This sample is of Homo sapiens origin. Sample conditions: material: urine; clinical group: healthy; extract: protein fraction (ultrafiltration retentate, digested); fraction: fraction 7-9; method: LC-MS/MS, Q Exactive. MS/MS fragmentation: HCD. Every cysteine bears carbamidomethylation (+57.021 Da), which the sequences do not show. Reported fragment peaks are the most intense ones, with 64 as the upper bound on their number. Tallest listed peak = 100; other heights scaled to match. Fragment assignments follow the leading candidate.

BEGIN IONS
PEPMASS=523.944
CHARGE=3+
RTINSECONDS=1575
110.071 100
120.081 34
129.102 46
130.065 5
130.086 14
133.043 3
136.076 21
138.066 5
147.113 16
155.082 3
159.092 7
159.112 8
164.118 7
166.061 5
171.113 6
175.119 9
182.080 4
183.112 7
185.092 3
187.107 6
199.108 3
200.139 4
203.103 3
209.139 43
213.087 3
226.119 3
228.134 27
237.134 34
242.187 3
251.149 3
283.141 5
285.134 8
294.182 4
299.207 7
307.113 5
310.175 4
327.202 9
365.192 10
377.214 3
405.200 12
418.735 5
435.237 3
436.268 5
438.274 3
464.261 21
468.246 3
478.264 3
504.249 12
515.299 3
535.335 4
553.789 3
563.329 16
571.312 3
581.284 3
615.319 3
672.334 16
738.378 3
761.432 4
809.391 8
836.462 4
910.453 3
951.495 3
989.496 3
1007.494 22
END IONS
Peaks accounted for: {"imm(H)": 110.071, "imm(F)": 120.081, "y1-H2O+": 129.102, "y1-NH3+": 130.086, "y1+": 147.113, "internal AV": 171.113, "internal PT": 199.108, "a2+": 209.139, "internal VGA": 228.134, "b2+": 237.134, "y2+": 294.182, "internal VGAV": 327.202, "b4+": 365.192, "y7++": 405.200, "internal VPTH": 435.237, "a5+": 436.268, "b5+": 464.261, "y4+": 468.246, "b10++": 478.264, "y9++": 504.249, "a6+": 535.335, "y10++": 553.789, "b6+": 563.329, "y5+": 615.319, "y6+": 672.334, "b8+": 761.432, "y7+": 809.391, "y9+": 1007.494}
Best match: HVGAVVPTHGFSSFK (0.99)
Mods: none | Chemical formula: C73H108N20O19 | Share of listed intensity explained: 73% | From protein: Soluble calcium-activated nucleotidase 1 (CANT1, Q8WVQ1) | Protein positions: 334-348 | Taxon: Homo sapiens | Observed mass: 1568.810 Da